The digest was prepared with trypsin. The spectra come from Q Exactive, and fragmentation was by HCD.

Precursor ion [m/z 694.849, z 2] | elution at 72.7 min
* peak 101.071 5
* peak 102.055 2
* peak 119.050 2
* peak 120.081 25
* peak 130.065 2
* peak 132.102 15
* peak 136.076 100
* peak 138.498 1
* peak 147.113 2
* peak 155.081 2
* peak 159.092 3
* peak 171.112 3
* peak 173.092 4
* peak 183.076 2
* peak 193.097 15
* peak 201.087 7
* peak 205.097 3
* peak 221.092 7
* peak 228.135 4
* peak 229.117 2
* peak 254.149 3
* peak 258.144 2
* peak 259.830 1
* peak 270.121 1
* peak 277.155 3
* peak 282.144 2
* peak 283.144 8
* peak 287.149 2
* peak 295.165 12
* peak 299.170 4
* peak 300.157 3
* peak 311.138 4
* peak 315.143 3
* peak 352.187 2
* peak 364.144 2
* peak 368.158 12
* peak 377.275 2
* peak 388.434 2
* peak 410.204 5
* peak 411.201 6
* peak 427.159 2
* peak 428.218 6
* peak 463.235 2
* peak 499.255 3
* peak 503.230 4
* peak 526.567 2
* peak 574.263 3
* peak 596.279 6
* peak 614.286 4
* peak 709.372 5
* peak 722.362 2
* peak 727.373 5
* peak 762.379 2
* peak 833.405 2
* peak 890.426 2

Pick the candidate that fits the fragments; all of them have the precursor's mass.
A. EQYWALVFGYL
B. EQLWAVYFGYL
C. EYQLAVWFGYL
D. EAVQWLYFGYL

Selected: D, EAVQWLYFGYL. Matches (b and y ions) = 5 for A, 6 for B, 5 for C and 10 for D.

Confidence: 0.99
Explained peaks: 101.071 = immonium Q; 102.055 = a1; 120.081 = immonium F; 132.102 = y1; 136.076 = immonium Y; 159.092 = immonium W; 171.112 = internal AV; 173.092 = a2; 183.076 = b2-H2O; 193.097 = internal GY-CO; 201.087 = b2; 205.097 = internal FG; 221.092 = internal GY; 228.135 = internal VQ; 277.155 = y2-H2O; 282.144 = b3-H2O; 283.144 = internal YF-CO; 287.149 = internal QW-CO; 295.165 = y2; 299.170 = internal AVQ; 300.157 = b3; 311.138 = internal YF; 315.143 = internal QW; 352.187 = y3; 368.158 = internal YFG; 410.204 = b4-H2O; 428.218 = b4; 463.235 = internal WLY; 499.255 = y4; 596.279 = b5-H2O; 614.286 = b5; 709.372 = b6-H2O; 727.373 = b6; 890.426 = b7